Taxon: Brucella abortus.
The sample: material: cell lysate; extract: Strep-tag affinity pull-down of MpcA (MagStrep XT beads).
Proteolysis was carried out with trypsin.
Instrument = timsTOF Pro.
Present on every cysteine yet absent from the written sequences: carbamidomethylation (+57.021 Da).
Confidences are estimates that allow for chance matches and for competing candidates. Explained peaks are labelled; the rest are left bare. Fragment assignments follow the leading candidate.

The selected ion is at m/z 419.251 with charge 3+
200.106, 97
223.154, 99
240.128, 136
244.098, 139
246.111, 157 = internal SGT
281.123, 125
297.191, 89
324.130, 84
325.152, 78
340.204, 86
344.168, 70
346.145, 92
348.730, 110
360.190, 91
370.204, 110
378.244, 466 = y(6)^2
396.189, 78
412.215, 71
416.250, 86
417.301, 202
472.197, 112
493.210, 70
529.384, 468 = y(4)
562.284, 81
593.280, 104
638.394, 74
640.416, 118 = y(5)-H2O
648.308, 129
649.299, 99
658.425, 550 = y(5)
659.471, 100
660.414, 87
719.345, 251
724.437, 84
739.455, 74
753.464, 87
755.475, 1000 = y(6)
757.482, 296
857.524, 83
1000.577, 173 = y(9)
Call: IAASGTPELLKR 90%
Chemical formula: C55H98N16O17
Backbone bonds with an ion: 4 of 11
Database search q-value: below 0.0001
Protein: 5-hydroxyisourate hydrolase (BruAb1_0530, Q57EL5)
Order not shown by the fragments: I1-A3, S4-T6, L9-R12